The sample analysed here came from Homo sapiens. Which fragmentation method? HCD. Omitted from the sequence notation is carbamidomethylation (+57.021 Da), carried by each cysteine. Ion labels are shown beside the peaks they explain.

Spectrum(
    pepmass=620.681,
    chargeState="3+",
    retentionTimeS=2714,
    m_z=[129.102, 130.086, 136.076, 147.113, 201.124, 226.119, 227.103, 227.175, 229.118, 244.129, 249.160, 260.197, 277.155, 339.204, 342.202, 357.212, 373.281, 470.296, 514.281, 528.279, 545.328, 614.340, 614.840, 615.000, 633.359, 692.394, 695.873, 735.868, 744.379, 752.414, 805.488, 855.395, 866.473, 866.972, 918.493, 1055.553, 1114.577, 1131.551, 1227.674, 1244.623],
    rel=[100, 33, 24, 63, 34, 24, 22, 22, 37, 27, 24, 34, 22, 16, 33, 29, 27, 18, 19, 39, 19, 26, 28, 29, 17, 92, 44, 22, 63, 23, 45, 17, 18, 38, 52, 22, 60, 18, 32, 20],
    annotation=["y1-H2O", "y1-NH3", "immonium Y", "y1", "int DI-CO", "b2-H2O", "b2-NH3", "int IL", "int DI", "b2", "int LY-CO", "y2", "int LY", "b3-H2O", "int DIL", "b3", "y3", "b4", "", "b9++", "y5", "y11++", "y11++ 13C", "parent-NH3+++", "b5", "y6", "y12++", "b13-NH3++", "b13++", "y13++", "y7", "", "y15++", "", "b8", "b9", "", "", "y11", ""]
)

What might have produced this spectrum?
KDILYIGDHIFGDILK
Confidence: 0.99

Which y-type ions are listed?
y1, y2, y3, y5, y6, y7, y11, y12, y13 and y15.

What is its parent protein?
Cytosolic purine 5'-nucleotidase (NT5C2, P49902), residues 344 to 359.